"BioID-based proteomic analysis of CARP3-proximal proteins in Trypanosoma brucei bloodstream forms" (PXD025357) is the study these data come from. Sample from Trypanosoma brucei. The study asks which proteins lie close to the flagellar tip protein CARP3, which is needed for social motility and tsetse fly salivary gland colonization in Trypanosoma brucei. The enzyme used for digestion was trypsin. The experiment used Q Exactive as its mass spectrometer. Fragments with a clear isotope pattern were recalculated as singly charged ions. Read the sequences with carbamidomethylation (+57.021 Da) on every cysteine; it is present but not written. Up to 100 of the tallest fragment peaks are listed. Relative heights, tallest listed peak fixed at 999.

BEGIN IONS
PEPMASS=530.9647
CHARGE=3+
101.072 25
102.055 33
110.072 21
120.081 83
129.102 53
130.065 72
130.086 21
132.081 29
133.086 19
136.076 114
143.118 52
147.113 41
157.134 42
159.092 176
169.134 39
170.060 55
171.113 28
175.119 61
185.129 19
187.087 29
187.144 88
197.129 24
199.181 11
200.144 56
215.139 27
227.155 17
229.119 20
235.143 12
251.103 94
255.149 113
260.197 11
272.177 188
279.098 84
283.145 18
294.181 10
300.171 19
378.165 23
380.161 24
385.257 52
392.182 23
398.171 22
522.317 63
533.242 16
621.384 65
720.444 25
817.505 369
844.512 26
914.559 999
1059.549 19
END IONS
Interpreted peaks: 110.072 imm. H, 136.076 imm. Y, 159.092 imm. W, 169.134 internal VP-CO, 175.119 y1, 197.129 internal VP, 229.119 internal LD, 251.103 internal DY-CO, 272.177 a2, 279.098 internal DY, 294.181 internal VPP, 300.171 b2, 378.165 internal DYV, 385.257 y3, 392.182 internal LDY, 522.317 y4, 621.384 y5, 817.505 y7, 914.559 y8
Call: WLDYVPPVVHPLR
Confidence: 98%
Formula: C78H115N19O17; Error: +0.3 ppm; Explained intensity: 69%; Cleavages seen: 7 of 12; Protein: Acetyl-CoA carboxylase, putative (Tb08.10K10.720, Q57YR7); Residues: 1751-1763; Protein's organism: Trypanosoma brucei; Order taken from the database: W1-L2, D3-V5, P7-V8, P11-L12